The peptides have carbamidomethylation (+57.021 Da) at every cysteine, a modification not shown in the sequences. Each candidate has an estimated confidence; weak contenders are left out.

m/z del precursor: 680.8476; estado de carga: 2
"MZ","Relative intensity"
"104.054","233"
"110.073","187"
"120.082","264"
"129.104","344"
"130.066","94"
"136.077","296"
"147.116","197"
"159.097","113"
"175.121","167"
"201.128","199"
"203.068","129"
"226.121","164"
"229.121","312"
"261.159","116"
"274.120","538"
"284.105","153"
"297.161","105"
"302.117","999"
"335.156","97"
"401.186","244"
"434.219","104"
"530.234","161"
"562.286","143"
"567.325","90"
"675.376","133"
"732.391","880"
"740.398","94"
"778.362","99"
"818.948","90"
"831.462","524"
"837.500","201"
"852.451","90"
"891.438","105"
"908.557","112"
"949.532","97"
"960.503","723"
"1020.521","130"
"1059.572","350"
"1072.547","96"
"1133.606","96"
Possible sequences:
1. DWVEVGLQVCR (0.99)
Formula: C59H93N17O18S | Theoretical neutral mass: 1359.6605 Da | Cleavages seen: 9 of 10 | Protein match: Pre-mRNA-processing-splicing factor 8 (PRPF8, Q6P2Q9) | Position in protein: 488-498 | Organism: Homo sapiens | Termini: one end was not made by the enzyme | Stretches of unproven order: D1-W2
Annotation:
y1	175.121
internal VE	229.121
a2	274.120
b2-H2O	284.105
b2	302.117
y2	335.156
b3	401.186
y3	434.219
b4	530.234
y4	562.286
y5	675.376
y6	732.391
y7	831.462
y8	960.503
y9	1059.572

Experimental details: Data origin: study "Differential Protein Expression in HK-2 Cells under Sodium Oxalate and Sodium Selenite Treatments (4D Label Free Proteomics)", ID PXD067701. The analysed material came from Homo sapiens. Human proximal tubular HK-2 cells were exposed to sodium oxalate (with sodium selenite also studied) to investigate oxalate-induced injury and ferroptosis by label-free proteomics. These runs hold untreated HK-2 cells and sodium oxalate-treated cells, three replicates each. The sample: strain: HK-2; material: cells. The proteins had been digested by trypsin. Fragmentation: HCD; instrument: Q Exactive.